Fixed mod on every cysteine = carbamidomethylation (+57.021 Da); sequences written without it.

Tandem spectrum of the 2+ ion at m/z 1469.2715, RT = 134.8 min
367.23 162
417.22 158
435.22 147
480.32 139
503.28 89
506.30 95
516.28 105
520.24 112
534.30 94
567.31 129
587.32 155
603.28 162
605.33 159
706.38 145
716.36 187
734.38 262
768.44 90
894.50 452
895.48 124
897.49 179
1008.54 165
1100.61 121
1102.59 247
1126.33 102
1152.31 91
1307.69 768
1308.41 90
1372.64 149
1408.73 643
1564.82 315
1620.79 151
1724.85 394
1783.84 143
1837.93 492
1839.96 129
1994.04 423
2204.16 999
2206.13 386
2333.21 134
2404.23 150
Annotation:
* 894.50 = y8
* 1008.54 = y9 +N
* 1307.69 = y12 +PTT
* 1408.73 = y13 +T
* 1564.82 = y15 +GV
* 1724.85 = y16 +C
* 1837.93 = y17 +I
* 1994.04 = y19 +GV
* 2204.16 = y21 +PI
* 1102.59 = y21++
* 2333.21 = y22 +E
* 2404.23 = y23 +A
* 435.22 = b4
* 534.30 = b5 +V
* 605.33 = b6 +A
* 734.38 = b7 +E
* 1100.61 = b11
* 417.22 = b4-H2O
* 516.28 = b5-H2O
* 587.32 = b6-H2O
* 716.36 = b7-H2O
* 506.30 = a5
* 706.38 = a7
* 367.23 = internal PIGV
* 480.32 = internal PIGVI
Plausible peptides:
1. GLTYVAEPIGVICGVTPTTNPTSTTIFK - 0.90
Mods: only the fixed ones; Molecular formula: C132H213N31O42S; Calculated monoisotopic mass: 2936.5205 Da; Mass error: +2.7 ppm; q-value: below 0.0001; Residues the ladder does not order: G1-Y4, P8-I9, G10-V11, G14-V15, P17-T19, P21-K28

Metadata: The sample comes from Staphylococcus aureus. Conditions of this sample: material: cytoplasmic proteins; method: label-free nanoLC-MS/MS. Proteolysis: trypsin.